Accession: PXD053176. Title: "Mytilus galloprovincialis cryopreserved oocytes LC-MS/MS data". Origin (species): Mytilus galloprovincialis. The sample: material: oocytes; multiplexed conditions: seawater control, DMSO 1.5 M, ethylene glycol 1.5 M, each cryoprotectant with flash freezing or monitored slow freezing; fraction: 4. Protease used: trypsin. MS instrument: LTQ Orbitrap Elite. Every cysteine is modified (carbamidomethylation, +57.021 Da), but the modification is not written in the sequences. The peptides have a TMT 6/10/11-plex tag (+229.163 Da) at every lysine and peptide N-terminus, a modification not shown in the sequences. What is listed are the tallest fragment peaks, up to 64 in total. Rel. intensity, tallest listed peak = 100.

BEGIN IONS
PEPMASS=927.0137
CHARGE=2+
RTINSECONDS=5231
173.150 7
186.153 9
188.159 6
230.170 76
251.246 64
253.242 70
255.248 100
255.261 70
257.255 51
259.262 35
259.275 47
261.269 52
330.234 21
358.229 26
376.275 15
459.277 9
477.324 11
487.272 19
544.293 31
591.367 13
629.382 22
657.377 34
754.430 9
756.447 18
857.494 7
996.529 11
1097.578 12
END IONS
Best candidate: QEGLVTGGQYNTK, probability 0.99
Modifications: only the fixed ones
Elemental formula: C75[13C]8H135N19[15N]2O26
Calculated mass: 1852.0096 Da
Precursor error: +1.7 ppm
Share of listed intensity explained: 40%
Bond coverage: 10 of 12
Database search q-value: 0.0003
From protein: Cathepsin B-like cysteine proteinase (MGAL_10B076451, A0A8B6DHE3)
Species: Mytilus galloprovincialis
Neutral mass: 1852.013 Da
Residues whose order the peaks leave open: G7-Q9
Peak identities: {"376.275": "y1", "477.324": "y2", "591.367": "y3", "754.430": "y4", "996.529": "y7", "1097.578": "y8", "358.229": "b1", "487.272": "b2", "544.293": "b3", "657.377": "b4", "756.447": "b5", "857.494": "b6", "330.234": "a1", "459.277": "a2", "629.382": "a4", "230.170": "tag ion"}